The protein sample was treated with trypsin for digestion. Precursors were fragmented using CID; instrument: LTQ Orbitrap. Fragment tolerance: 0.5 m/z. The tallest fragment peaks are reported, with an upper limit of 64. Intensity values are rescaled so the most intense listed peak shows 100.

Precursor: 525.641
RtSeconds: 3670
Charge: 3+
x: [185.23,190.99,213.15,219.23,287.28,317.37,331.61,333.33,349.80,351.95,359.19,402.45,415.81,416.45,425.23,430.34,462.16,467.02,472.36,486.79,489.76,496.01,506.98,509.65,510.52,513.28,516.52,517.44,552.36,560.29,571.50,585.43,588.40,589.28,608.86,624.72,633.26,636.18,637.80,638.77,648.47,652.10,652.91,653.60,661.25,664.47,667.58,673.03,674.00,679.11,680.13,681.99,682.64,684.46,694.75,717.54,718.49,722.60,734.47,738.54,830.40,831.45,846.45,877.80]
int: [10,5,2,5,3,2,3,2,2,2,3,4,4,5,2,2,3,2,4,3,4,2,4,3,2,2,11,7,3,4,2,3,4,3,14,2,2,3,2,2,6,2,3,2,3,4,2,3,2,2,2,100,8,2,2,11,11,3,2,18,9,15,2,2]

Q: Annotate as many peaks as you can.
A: 359.19 (y3 +SPR) | 472.36 (y4 +L) | 585.43 (y5 +I) | 560.29 (y11++) | 653.60 (y13++ +GE) | 681.99 (y14++ +G) | 738.54 (y15++ +L) | 513.28 (b6) | 608.86 (b13++) | 185.23 (a2)

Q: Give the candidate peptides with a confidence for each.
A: VLGGEGAHGVIILSPR (very high, 99%)

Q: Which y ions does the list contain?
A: y3, y4, y5, y11, y13, y14 and y15.

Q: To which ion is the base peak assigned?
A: Peak at m/z 681.99, assigned y14++: the last 14 residues (GGEGAHGVIILSPR), charge 2+.

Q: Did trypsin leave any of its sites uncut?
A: No missed cleavages.

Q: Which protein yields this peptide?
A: phosphoserine transaminase (GFL91_10530, A0A8I2GX79, Rhizobium leguminosarum), residues 195 to 210; the same sequence is also encoded elsewhere (other genes: 1).